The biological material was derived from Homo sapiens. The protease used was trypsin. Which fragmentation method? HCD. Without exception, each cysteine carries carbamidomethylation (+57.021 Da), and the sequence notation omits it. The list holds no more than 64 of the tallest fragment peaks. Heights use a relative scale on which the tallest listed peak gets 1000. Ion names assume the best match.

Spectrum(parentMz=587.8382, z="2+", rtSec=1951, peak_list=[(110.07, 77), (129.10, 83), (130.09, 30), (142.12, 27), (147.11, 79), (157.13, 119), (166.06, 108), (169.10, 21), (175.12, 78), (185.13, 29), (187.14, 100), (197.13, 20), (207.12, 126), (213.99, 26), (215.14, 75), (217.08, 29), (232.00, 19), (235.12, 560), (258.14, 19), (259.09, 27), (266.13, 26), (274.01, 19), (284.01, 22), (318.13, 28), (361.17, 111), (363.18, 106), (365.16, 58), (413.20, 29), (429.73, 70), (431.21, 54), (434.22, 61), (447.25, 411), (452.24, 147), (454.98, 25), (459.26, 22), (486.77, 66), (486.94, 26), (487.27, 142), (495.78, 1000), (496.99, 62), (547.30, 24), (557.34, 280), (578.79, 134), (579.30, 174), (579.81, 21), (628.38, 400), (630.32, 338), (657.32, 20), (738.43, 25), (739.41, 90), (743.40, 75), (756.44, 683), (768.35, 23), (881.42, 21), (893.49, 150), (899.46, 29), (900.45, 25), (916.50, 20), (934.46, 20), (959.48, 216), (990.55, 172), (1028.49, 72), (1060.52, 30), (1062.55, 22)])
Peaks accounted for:
175.12 → y1
557.34 → y5
628.38 → y6
756.44 → y7
893.49 → y8
447.25 → y8++
990.55 → y9
495.78 → y9++
185.13 → b2
547.30 → b5
738.43 → y7-H2O
739.41 → y7-NH3
486.77 → y9-H2O++
157.13 → a2
169.10 → int(AP)
187.14 → int(LT-CO)
197.13 → int(LT-H2O)
207.12 → int(PH-CO)
215.14 → int(LT)
235.12 → int(PH)
266.13 → int(HQ)
363.18 → int(PHQ)
434.22 → int(PHQA)
110.07 → imm H
Putative IDs:
#1 ALPHQAPLTAR, probability 0.99
PTMs: none; Chemical formula: C52H87N17O14; Calculated mass: 1173.6618 Da; Mass error: +0.0 ppm; Share of listed intensity explained: 65%; Source protein: Ras-like protein family member 12 (RASL12, Q9NYN1)